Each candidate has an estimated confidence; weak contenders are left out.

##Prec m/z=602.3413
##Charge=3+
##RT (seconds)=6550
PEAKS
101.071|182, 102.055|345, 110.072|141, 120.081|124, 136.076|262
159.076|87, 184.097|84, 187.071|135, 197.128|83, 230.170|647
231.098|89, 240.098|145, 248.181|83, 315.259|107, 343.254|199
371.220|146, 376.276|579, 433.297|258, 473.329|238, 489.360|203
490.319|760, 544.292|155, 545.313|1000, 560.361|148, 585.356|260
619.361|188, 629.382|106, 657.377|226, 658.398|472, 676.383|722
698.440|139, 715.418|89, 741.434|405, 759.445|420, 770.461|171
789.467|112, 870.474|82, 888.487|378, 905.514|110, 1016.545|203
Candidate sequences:
- [+229.1629]-ISDLTEQLGEGGK[+229.1629] [very high, 99%]
Cleavages seen: 11 of 12
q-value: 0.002
Taxon: Mus musculus
Order not fixed by the main ion series: S2-D3
Peak labels: 376.276 y1+ | 433.297 y2+ | 490.319 y3+ | 619.361 y4+ | 676.383 y5+ | 789.467 y6+ | 343.254 b1+ | 545.313 b3+ | 658.398 b4+ | 759.445 b5+ | 888.487 b6+ | 1016.545 b7+ | 741.434 b5-H2O+ | 870.474 b6-H2O+ | 315.259 a1+ | 159.076 int. GE-CO | 187.071 int. GE | 231.098 int. TE | 101.071 imm. Q | 102.055 imm. E | 230.170 tag ion

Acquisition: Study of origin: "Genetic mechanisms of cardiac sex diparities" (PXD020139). Taxon: Mus musculus. Sample details: material: heart; mixed conditions: sexes and strains or genotypes in one TMT set; fraction: 3. The proteins were cleaved with trypsin. Recorded with HCD fragmentation (instrument: Q Exactive HF).